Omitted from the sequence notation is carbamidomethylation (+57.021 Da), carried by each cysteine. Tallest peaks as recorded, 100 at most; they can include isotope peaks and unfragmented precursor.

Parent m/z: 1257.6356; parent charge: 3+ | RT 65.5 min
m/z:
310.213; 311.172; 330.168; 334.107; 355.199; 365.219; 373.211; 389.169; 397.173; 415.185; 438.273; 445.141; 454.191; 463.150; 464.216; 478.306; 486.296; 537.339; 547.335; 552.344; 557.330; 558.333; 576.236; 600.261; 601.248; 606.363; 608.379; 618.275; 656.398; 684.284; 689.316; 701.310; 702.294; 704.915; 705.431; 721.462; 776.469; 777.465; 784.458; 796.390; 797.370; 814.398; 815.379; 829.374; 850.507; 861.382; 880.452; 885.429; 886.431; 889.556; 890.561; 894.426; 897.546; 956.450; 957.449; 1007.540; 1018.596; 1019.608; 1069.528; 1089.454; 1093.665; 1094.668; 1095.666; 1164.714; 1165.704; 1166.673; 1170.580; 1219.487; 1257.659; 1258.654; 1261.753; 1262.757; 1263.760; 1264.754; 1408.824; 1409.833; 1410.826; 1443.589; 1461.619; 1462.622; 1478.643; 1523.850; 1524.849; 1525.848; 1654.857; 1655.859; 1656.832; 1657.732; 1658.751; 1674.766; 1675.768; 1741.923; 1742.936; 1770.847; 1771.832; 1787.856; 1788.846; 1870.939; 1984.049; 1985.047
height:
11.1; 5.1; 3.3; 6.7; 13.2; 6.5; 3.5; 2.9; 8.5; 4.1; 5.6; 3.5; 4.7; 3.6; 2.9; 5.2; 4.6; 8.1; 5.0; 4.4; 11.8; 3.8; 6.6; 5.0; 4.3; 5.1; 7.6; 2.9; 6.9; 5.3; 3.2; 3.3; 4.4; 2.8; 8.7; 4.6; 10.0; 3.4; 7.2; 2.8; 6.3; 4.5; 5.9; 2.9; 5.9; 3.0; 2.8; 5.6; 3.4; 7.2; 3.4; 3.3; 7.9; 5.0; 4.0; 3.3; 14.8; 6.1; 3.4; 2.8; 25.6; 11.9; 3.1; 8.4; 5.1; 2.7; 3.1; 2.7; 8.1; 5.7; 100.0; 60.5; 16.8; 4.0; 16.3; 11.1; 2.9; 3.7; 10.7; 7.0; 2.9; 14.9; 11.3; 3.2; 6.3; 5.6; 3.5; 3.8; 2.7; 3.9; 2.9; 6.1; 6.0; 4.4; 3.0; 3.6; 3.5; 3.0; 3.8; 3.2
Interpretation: QTTTGETLCDEKNPVILESMDFPAPVIQVAIEPK
Reliability: 99%
Runners-up: n/a
Elemental formula: C165H268N40O56S2; Mass error: +1.5 ppm; Explained intensity: 73%; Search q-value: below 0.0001; Source protein: Elongation factor G (fusA, A0ABY6IAE1); Protein positions: 395-428; Species: Streptomyces peucetius; Neutral mass: 3769.885 Da; Order taken from the database: Q1-E6, T7-N13, P14-V15, L17-E18, S19-M20, P23-A24, P25-V26, E32-K34
Labelled peaks:
310.213,int PVI
311.172,int NPV
330.168,int LES
334.107,int SMD
355.199,y3-H2O
365.219,int PAPV
373.211,y3
389.169,int TTGE
415.185,b4-NH3
438.273,int PVIQ
463.150,int ESMD
478.306,int PAPVI
486.296,y4
537.339,int PVIQV
547.335,y10 2+
552.344,int PVILE
557.330,y5
558.333,y5 M+1
600.261,b6-H2O
601.248,b6-NH3
606.363,int PAPVIQ
608.379,int PVIQVA
618.275,b6
656.398,y6
701.310,b7-H2O
702.294,b7-NH3
704.915,y13 2+
784.458,y7
814.398,b8-H2O
815.379,b8-NH3
829.374,b15-NH3 2+
885.429,b16-H2O 2+
894.426,b16 2+
897.546,y8
1089.454,b10-H2O
1093.665,y10
1094.668,y10 M+1
1095.666,y10 M+2
1219.487,b11-NH3
1261.753,y12
1262.757,y12 M+1
1263.760,y12 M+2
1264.754,y12 M+3
1408.824,y13
1409.833,y13 M+1
1410.826,y13 M+2
1461.619,b13-NH3
1462.622,b13-NH3 M+1
1478.643,b13
1523.850,y14
1524.849,y14 M+1
1525.848,y14 M+2
1657.732,b15-NH3
1674.766,b15
1675.768,b15 M+1
1741.923,y16
1742.936,y16 M+1
1787.856,b16
1788.846,b16 M+1
1984.049,y18
1985.047,y18 M+1

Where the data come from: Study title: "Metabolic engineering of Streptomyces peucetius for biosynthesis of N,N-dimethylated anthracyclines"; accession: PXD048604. Organism: Streptomyces peucetius subsp. caesius. The peptides come from proteins digested with trypsin. The peptide ions were fragmented by HCD; the mass spectrometer was Q Exactive HF.